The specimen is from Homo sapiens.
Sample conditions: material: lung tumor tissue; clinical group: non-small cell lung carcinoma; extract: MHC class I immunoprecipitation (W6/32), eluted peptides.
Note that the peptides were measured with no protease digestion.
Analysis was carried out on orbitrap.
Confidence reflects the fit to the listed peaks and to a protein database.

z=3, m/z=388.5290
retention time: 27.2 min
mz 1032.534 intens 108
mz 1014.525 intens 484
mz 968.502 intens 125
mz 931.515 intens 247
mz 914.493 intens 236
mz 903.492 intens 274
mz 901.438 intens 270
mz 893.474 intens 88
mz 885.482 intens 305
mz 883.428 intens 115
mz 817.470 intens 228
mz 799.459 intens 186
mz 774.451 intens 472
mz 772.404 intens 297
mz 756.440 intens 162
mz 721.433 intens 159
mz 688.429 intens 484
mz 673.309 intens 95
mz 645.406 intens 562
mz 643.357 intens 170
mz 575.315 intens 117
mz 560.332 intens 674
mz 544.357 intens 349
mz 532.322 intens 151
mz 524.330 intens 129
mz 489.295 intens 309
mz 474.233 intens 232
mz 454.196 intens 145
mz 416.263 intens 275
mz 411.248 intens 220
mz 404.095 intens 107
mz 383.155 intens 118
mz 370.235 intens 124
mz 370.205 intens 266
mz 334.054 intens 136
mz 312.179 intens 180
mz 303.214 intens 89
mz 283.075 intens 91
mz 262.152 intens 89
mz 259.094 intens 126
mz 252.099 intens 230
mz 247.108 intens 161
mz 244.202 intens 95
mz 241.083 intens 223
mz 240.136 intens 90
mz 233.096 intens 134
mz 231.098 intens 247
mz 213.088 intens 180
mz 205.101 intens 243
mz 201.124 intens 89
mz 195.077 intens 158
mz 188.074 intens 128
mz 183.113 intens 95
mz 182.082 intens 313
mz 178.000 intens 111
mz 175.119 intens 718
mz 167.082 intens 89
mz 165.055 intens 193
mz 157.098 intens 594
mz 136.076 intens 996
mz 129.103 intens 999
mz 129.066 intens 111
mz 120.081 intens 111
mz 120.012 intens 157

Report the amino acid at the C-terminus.
Leucine or isoleucine, L/I.

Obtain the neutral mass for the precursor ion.
Computed: 1162.565 Da. Method: (m/z − 1.00728) × 3.

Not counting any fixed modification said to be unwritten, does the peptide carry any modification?
No.

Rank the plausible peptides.
MEEETKRQL
ID confidence: 99%

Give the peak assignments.
- 233.096: a2
- 416.263: y3
- 544.357: y4
- 645.406: y5
- 756.440: y6-H2O
- 774.451: y6
- 885.482: y7-H2O
- 903.492: y7
- 1014.525: y8-H2O
- 1032.534: y8

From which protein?
Phosphatidylinositol transfer protein alpha isoform (PITPNA, Q00169), residues 246 to 254.

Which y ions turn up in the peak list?
y3, y4, y5, y6, y7 and y8.

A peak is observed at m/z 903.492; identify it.
What appears at m/z 903.492 is y7, namely the last 7 residues (EETKRQL), charge 1+.

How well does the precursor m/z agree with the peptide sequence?
That is an error of 0.0 ppm, since the calculated m/z is 388.5290.